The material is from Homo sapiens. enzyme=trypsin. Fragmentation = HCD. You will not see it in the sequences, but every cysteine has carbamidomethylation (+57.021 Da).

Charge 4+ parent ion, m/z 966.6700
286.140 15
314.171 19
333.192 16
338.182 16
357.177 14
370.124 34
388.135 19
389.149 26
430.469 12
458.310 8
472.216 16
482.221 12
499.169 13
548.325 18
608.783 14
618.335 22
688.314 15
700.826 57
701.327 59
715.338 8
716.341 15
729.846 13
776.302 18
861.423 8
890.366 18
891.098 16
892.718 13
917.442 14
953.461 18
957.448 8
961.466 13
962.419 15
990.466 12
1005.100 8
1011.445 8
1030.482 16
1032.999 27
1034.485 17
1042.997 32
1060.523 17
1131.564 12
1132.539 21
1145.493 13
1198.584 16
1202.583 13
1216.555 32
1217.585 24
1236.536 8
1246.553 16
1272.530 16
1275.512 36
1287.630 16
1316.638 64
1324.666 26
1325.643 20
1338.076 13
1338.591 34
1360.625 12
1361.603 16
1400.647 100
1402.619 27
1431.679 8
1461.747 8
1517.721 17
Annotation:
333.19	y2
618.34	y4
861.42	y6
990.47	y7
1216.56	y9
608.78	y9^2
1400.65	y11
700.83	y11^2
1145.49	y18^2
1338.08	y22^2
314.17	b3
716.34	y5-NH3
1236.54	y20-H2O^2
357.18	int EQV
370.12	int EEE-H2O
388.14	int EEE
389.15	int MEQ
701.33	y11^2+i
Possible peptides:
1. ALEEEEMEQVGQAEHLEEEHDPSPEEQDREWK via the M+1 peak, probability 80%
2. ALEEEEMEQ[Deamidated]VGQAEHLEEEHDPSPEEQDREWK, probability 5%
3. something unlisted, probability 15%
From protein: Golgi integral membrane protein 4 (GOLIM4, O00461) | Organism: Homo sapiens | Precursor neutral mass: 3862.651 Da (M+1 peak)